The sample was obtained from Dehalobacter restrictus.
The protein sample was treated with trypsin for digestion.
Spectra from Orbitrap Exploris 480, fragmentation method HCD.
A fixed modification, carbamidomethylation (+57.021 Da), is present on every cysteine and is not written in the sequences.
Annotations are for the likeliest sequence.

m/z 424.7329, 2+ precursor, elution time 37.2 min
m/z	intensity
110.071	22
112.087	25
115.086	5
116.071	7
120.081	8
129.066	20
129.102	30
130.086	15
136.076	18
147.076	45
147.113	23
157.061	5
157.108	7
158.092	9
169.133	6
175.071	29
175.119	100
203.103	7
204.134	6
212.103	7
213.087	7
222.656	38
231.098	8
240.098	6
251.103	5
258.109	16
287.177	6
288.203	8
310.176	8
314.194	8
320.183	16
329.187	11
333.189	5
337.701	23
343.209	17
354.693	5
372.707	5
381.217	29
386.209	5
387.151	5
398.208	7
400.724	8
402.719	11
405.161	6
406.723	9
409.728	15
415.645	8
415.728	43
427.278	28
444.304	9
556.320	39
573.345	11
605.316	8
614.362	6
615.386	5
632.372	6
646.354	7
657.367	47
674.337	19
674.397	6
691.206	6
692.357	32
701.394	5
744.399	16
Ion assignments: y1 +R = 175.119 | y3 +IR = 444.304 | y4 +E = 573.345 | y4++ = 287.177 | y5 +T = 674.397 | y5++ = 337.701 | y6++ +S = 381.217 | b2 +SS = 175.071 | b4 +TE = 405.161 | y1-H2O = 157.108 | y1-NH3 = 158.092 | y2-NH3 = 314.194 | y3-NH3 = 427.278 | y4-NH3 = 556.320 | y5-NH3 = 657.367 | y5-NH3++ = 329.187 | y6-NH3 = 744.399 | y6-NH3++ = 372.707 | b2-H2O = 157.061 | b3-H2O = 258.109 | b4-H2O = 387.151 | a2 = 147.076 | parent-H2O++ = 415.728 | internal TE-CO = 203.103 | internal TE-H2O = 213.087 | internal TE = 231.098 | R-NH3 immonium = 112.087
Putative IDs:
- SSTEIRR (99%)
Chemical formula: C33H61N13O13
Calculated mass: 847.4512 Da
Precursor mass error: +0.1 ppm
Cleavages seen: 5 of 6
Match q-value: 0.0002
Protein match: Riboflavin biosynthesis protein (GQ588_05930, A0A857DHP4)
Location: 161-167
Taxon: Dehalobacter restrictus
Cleavage: one end was not made by the enzyme
Residues whose order the peaks leave open: I5-R6